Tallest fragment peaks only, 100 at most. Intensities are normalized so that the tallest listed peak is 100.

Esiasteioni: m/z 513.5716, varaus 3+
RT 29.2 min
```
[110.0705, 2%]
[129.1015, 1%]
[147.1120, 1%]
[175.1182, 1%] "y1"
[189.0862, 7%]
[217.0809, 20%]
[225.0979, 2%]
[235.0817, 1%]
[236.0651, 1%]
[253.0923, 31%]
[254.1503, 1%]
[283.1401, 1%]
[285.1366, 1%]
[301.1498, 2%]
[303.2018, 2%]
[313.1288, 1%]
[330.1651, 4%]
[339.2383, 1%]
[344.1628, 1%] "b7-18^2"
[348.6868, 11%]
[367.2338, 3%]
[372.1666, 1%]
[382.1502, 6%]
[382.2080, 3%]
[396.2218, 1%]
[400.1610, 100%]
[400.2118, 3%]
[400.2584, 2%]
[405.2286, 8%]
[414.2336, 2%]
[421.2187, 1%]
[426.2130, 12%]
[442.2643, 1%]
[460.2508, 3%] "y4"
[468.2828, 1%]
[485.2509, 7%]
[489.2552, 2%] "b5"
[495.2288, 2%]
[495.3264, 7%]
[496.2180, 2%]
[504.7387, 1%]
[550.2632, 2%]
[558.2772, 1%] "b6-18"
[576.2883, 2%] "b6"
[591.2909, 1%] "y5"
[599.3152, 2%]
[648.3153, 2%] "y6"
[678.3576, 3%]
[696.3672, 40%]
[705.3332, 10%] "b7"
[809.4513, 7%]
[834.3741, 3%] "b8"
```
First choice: RFAGGSEEGGMDVAR, 90%
Modified residues: none | Calculated monoisotopic mass: 1537.6943 Da | Precursor mass error: -0.9 ppm | Matched intensity: 8% | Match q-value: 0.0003

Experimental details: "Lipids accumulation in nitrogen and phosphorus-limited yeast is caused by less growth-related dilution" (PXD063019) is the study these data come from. The study's record names Yarrowia lipolytica and Rhodotorula toruloides. Protein cleavage by trypsin. The method of fragmentation was HCD.